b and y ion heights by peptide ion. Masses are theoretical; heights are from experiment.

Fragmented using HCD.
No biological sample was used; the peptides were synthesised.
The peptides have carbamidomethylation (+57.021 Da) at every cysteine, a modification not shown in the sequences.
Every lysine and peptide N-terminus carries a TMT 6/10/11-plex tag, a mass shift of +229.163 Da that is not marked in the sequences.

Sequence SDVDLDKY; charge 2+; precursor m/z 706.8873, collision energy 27
m_z 432.229 | height 500 | ann b2
m_z 531.298 | height 125 | ann b3
m_z 539.339 | height 999 | ann y2
m_z 616.350 | height 375 | ann b7^2+
m_z 646.325 | height 749 | ann b4
m_z 654.366 | height 125 | ann y3
m_z 759.409 | height 125 | ann b5
m_z 767.450 | height 624 | ann y4
m_z 874.436 | height 999 | ann b6
m_z 882.477 | height 250 | ann y5
m_z 981.545 | height 375 | ann y6
m_z 1096.572 | height 125 | ann y7

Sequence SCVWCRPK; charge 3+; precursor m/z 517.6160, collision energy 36
m_z 237.168 | height 130 | ann y2^2+
m_z 315.218 | height 30 | ann y3^2+
m_z 317.202 | height 80 | ann b1
m_z 376.276 | height 290 | ann y1
m_z 395.234 | height 40 | ann y4^2+
m_z 473.328 | height 999 | ann y2
m_z 477.233 | height 240 | ann b2
m_z 488.273 | height 60 | ann y5^2+
m_z 537.808 | height 50 | ann y6^2+
m_z 539.760 | height 240 | ann b6^2+
m_z 576.301 | height 539 | ann b3
m_z 588.286 | height 60 | ann b7^2+
m_z 617.823 | height 150 | ann y7^2+
m_z 762.381 | height 230 | ann b4
m_z 789.460 | height 30 | ann y4
m_z 922.411 | height 60 | ann b5
m_z 975.540 | height 60 | ann y5
m_z 1078.512 | height 20 | ann b6

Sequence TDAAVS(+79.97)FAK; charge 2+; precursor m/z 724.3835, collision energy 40
m_z 331.218 | height 240 | ann b1
m_z 376.276 | height 659 | ann y1
m_z 446.245 | height 999 | ann b2
m_z 447.313 | height 250 | ann y2
m_z 517.282 | height 420 | ann b3
m_z 588.319 | height 569 | ann b4
m_z 594.381 | height 180 | ann y3
m_z 687.387 | height 200 | ann b5

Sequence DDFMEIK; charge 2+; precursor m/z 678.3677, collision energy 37
m_z 345.197 | height 320 | ann b1
m_z 376.276 | height 719 | ann y1
m_z 460.224 | height 999 | ann b2
m_z 489.360 | height 430 | ann y2
m_z 607.292 | height 410 | ann b3
m_z 618.402 | height 220 | ann y3
m_z 738.333 | height 420 | ann b4
m_z 749.443 | height 220 | ann y4
m_z 867.376 | height 929 | ann b5
m_z 896.511 | height 340 | ann y5
m_z 980.460 | height 260 | ann b6
m_z 1011.538 | height 150 | ann y6

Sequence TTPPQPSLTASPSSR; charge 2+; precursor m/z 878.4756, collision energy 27
m_z 175.119 | height 60 | ann y1
m_z 331.218 | height 310 | ann b1
m_z 432.266 | height 999 | ann b2
m_z 446.236 | height 90 | ann y4
m_z 529.318 | height 10 | ann b3
m_z 533.268 | height 40 | ann y5
m_z 604.305 | height 30 | ann y6
m_z 614.320 | height 30 | ann y12^2+
m_z 662.846 | height 799 | ann y13^2+
m_z 705.353 | height 40 | ann y7
m_z 713.370 | height 80 | ann y14^2+
m_z 754.430 | height 230 | ann b5
m_z 818.437 | height 20 | ann y8
m_z 905.469 | height 10 | ann y9
m_z 938.514 | height 20 | ann b7
m_z 1002.521 | height 200 | ann y10
m_z 1051.599 | height 40 | ann b8
m_z 1152.646 | height 20 | ann b9
m_z 1223.683 | height 30 | ann b10
m_z 1227.633 | height 80 | ann y12
m_z 1310.715 | height 50 | ann b11
m_z 1324.686 | height 390 | ann y13
m_z 1425.733 | height 80 | ann y14